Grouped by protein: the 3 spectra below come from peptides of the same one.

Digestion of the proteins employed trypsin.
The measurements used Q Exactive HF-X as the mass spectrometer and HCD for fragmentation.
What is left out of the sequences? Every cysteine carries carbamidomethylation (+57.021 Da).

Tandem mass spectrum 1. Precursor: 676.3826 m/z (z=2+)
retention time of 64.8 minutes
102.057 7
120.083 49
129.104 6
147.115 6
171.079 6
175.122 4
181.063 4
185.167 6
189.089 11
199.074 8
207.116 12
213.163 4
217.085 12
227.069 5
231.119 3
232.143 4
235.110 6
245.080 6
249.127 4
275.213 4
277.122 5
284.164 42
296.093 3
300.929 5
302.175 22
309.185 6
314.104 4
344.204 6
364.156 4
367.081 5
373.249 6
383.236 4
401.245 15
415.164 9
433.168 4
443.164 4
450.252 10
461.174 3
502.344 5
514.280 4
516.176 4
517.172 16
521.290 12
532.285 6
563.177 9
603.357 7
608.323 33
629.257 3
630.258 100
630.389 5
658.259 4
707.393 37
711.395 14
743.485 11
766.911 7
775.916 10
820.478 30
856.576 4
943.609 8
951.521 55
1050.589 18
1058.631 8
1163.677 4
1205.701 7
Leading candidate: STLVMLVSAFAGR (0.99)
Peaks accounted for: 120.083 (immonium F) | 171.079 (b2-H2O) | 175.122 (y1) | 185.167 (internal LV-CO) | 189.089 (b2) | 213.163 (internal LV) | 231.119 (internal VM) | 232.143 (y2) | 284.164 (b3-H2O) | 302.175 (b3) | 344.204 (internal LVM) | 373.249 (a4) | 383.236 (b4-H2O) | 401.245 (b4) | 450.252 (y4) | 514.280 (b5-H2O) | 521.290 (y5) | 532.285 (b5) | 608.323 (y6) | 707.393 (y7) | 820.478 (y8) | 951.521 (y9) | 1050.589 (y10) | 1163.677 (y11)

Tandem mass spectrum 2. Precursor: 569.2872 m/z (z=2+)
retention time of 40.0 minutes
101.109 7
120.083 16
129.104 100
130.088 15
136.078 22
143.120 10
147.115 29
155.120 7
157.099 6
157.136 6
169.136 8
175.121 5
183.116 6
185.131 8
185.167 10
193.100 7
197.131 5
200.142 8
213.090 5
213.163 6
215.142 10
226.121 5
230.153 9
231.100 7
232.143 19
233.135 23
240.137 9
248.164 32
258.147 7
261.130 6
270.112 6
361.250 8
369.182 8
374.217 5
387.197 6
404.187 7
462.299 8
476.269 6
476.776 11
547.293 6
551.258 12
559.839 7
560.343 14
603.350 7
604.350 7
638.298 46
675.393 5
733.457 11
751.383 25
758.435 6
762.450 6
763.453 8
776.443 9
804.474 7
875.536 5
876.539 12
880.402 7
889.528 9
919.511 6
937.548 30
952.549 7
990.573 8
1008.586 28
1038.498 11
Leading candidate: VGTEISFGDGR (0.99)
Peaks accounted for: 120.083 (immonium F) | 129.104 (a2) | 157.099 (b2) | 175.121 (y1) | 230.153 (a3) | 232.143 (y2) | 240.137 (b3-H2O) | 258.147 (b3) | 369.182 (b4-H2O) | 638.298 (y6) | 751.383 (y7) | 1038.498 (y10)
Probably co-isolated: M[Oxidation]ILTQTALTK (2+), giving 147.115 (y1) | 248.164 (y2) | 261.130 (b2) | 361.250 (y3) | 374.217 (b3) | 762.450 (y7) | 875.536 (y8)

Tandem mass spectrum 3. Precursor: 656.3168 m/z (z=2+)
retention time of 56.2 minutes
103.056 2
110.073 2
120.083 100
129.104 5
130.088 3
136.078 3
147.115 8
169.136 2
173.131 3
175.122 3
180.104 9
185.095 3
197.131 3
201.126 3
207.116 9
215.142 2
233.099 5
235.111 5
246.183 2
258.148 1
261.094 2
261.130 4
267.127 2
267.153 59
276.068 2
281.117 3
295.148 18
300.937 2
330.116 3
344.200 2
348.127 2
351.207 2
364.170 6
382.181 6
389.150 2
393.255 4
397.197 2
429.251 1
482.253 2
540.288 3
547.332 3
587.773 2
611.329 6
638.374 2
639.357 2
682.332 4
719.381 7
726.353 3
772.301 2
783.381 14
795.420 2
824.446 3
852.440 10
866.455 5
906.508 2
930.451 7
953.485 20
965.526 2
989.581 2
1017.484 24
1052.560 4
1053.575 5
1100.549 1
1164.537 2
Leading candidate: FFSFGDAM[Oxidation]FVK (0.99)
Peaks accounted for: 120.083 (immonium F) | 129.104 (y1-H2O) | 130.088 (y1-NH3) | 147.115 (y1) | 207.116 (internal FS-CO) | 235.111 (internal FS) | 246.183 (y2) | 267.153 (a2) | 295.148 (b2) | 364.170 (b3-H2O) | 382.181 (b3) | 393.255 (y3) | 540.288 (y4) | 547.332 (y5-CH4SO) | 611.329 (y5) | 719.381 (y7-CH4SO) | 726.353 (y6) | 783.381 (y7) | 866.455 (y8-CH4SO) | 930.451 (y8) | 953.485 (y9-CH4SO) | 1017.484 (y9) | 1100.549 (y10-CH4SO)
Probably co-isolated: EMSIGLAEMGFK (2+), giving 261.094 (b2) | 348.127 (b3) | 351.207 (y3) | 482.253 (y4) | 682.332 (y6) | 795.420 (y7) | 852.440 (y8) | 965.526 (y9) | 1052.560 (y10)

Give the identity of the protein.
S-adenosylmethionine:tRNA ribosyltransferase-isomerase (queA, A0AAW8RC43, Carnobacterium divergens).

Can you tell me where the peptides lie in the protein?
VGTEISFGDGR (105-115), STLVMLVSAFAGR (304-316), FFSFGDAMFVK (333-343).

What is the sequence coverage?
The sequence coverage is 35 of 343 residues, equal to 10%.